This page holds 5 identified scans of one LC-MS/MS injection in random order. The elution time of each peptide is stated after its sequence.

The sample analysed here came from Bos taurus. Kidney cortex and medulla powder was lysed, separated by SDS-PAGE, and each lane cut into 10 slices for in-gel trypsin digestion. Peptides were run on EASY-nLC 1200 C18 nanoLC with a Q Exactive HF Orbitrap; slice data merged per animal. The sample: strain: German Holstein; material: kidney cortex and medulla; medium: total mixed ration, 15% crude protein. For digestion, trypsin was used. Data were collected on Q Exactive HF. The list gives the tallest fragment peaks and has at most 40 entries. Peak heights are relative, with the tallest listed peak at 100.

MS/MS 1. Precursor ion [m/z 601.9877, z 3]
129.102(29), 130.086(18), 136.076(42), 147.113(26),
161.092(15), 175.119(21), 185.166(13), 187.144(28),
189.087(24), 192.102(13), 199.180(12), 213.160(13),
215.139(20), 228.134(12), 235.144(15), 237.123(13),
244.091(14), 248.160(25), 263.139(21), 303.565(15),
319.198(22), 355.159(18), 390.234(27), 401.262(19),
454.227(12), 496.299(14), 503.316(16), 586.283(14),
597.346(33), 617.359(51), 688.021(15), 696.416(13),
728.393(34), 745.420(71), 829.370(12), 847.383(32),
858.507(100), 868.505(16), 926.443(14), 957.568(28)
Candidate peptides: {"STQSSLNEVIQNLAATK": 0.99}
Matched peaks:
- 147.113: y1 +K
- 248.160: y2 +T
- 319.198: y3 +A
- 390.234: y4 +A
- 503.316: y5 +L
- 617.359: y6 +N
- 745.420: y7 +Q
- 858.507: y8 +I
- 957.568: y9 +V
- 189.087: b2 +ST
- 847.383: b8
- 129.102: y1-H2O
- 130.086: y1-NH3
- 728.393: y7-NH3
- 586.283: b6-H2O
- 829.370: b8-H2O
- 161.092: a2
- 185.166: internal VI-CO
- 213.160: internal VI
- 228.134: internal LN
- 244.091: internal NE
RT (min): 68.8

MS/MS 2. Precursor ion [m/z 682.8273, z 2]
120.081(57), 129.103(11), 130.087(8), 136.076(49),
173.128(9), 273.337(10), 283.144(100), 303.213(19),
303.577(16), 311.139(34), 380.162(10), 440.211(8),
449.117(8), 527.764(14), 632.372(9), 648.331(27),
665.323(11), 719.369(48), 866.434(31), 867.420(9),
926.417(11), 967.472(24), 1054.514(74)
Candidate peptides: {"FYSTFATEDRK": 0.99}
Matched peaks:
- 303.213: y2 +RK
- 648.331: y5 +TED
- 719.369: y6 +A
- 866.434: y7 +F
- 1054.514: y9 +ST
- 527.764: y9++
- 311.139: b2 +FY
- 129.103: y1-H2O
- 130.087: y1-NH3
- 380.162: b3-H2O
- 283.144: a2
- 120.081: Imm-F
- 136.076: Imm-Y
RT (min): 45.6

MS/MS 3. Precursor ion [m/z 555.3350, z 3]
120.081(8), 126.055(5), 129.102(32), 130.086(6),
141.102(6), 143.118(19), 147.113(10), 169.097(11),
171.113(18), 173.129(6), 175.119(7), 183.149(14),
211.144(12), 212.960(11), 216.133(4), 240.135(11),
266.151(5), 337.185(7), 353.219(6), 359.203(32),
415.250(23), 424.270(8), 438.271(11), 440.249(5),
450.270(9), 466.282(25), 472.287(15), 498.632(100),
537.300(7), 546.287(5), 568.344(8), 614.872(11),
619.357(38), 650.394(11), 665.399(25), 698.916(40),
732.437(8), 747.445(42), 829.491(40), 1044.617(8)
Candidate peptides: {"VAPPAALSKPLFIPSR": 0.99}
Matched peaks:
- 175.119: y1 +R
- 359.203: y3 +PS
- 472.287: y4 +I
- 619.357: y5 +F
- 732.437: y6 +L
- 829.491: y7 +P
- 415.250: y7++
- 1044.617: y9 +SK
- 614.872: y11++ +AL
- 650.394: y12++ +A
- 698.916: y13++ +P
- 466.282: y13+++
- 747.445: y14++ +P
- 498.632: y14+++
- 171.113: b2 +VA
- 143.118: a2
- 141.102: internal AP-CO
- 169.097: internal AP
- 183.149: internal PL-CO
- 211.144: internal PL
- 216.133: internal SK
- 240.135: internal PAA
- 266.151: internal APP
- 337.185: internal APPA
- 353.219: internal PAAL
- 440.249: internal PAALS
- 450.270: internal PPAAL
- 537.300: internal PPAALS
- 568.344: internal PLFIP
- 120.081: Imm-F
RT (min): 56.7

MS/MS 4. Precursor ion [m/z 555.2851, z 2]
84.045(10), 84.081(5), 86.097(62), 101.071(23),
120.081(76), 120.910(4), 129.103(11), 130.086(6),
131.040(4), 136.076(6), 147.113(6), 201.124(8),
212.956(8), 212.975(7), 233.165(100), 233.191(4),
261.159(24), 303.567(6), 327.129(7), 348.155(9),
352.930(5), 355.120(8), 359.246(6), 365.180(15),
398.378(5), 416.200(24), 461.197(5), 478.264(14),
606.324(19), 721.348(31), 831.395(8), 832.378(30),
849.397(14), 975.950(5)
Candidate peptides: {"FLQDGALW[Dioxidation]K": 0.90}
Matched peaks:
- 147.113: y1 +K
- 365.180: y2 +W[Dioxidation]
- 478.264: y3 +L
- 606.324: y5 +GA
- 721.348: y6 +D
- 849.397: y7 +Q
- 261.159: b2 +FL
- 129.103: y1-H2O
- 130.086: y1-NH3
- 348.155: y2-NH3
- 831.395: y7-H2O
- 832.378: y7-NH3
- 416.200: y7-H2O++
- 233.165: a2
- 84.045: Imm-Q-NH3
- 84.081: Imm-K-NH3
- 86.097: Imm-L/I
- 101.071: Imm-Q
- 120.081: Imm-F
RT (min): 54.3

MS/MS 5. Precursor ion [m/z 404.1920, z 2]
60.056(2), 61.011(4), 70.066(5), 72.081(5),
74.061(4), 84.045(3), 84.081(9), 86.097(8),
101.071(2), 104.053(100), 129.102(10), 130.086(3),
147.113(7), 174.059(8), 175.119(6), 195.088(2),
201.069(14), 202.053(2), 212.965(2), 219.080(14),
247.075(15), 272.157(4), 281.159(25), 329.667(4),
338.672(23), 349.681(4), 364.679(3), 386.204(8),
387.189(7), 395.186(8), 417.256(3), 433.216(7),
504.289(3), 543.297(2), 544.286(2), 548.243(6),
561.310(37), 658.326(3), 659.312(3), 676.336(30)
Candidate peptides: {"MDGSNRK": 0.99}
Matched peaks:
- 147.113: y1 +K
- 417.256: y3 +NR
- 504.289: y4 +S
- 561.310: y5 +G
- 281.159: y5++
- 676.336: y6 +D
- 338.672: y6++
- 247.075: b2 +MD
- 129.102: y1-H2O
- 130.086: y1-NH3
- 543.297: y5-H2O
- 544.286: y5-NH3
- 658.326: y6-H2O
- 659.312: y6-NH3
- 329.667: y6-H2O++
- 219.080: a2
- 395.186: prec-H2O++
- 84.081: Imm-K-NH3
- 104.053: Imm-M
RT (min): 9.6